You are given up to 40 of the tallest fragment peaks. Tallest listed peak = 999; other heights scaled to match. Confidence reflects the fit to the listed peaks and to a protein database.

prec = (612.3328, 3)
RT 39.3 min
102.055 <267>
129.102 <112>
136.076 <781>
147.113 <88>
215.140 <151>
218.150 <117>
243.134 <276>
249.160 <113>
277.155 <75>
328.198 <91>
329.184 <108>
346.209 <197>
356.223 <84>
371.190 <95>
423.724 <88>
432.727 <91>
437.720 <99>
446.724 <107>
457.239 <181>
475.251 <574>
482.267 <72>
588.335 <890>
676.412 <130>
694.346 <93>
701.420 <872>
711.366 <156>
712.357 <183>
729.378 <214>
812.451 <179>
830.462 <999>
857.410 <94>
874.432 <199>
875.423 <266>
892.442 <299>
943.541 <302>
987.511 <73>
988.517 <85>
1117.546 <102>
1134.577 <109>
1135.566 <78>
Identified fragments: 830.46 [y(7)]; 588.34 [y(5)]; 701.42 [y(6)]; 136.08 [Y immonium]; 475.25 [y(4)]; 943.54 [y(8)]; 892.44 [b(7)]; 243.13 [internal EL]; 102.06 [E immonium]; 875.42 [b(7)-17]; 729.38 [b(6)]; 874.43 [b(7)-18]; 346.21 [y(3)]; 712.36 [b(6)-17]; 457.24 [y(4)-18]; 812.45 [y(7)-18]; 711.37 [b(6)-18]; 215.14 [internal LT]; 218.15 [y(2)]; 249.16 [internal YL-28]; 129.10 [y(1)-18]; 1134.58 [b(9)]; 329.18 [y(3)-17]; 446.72 [b(7)^2+]; 1117.55 [b(9)-17]; 437.72 [b(7)-18^2+]; 371.19 [internal LEQ]; 328.20 [y(3)-18]; 147.11 [y(1)]; 988.52 [b(8)-18 iso1]; 277.16 [internal YL]; 987.51 [b(8)-18]
Best match: QKELTEYLELLEQAK (very high)
Modifications: none
Monoisotopic mass: 1833.9724 Da
Intensity explained: 92%
Backbone bonds with an ion: 9 of 14
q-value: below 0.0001
Species: Cellulophaga lytica
Neutral mass: 1833.977 Da

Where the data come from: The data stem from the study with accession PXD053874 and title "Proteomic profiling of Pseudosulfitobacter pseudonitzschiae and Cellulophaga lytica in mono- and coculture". Species in the dataset: Cellulophaga lytica and Pseudosulfitobacter pseudonitzschiae. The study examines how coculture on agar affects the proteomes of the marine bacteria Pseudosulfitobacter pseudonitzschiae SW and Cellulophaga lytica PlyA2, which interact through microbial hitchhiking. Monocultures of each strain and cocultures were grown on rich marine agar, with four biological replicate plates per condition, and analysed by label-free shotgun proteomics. Recorded for this sample: material: cells from agar colonies; medium: RMAR agar (1.2% agar). Protease for the digest: trypsin. Acquisition details: instrument Orbitrap Exploris 480, fragmentation HCD.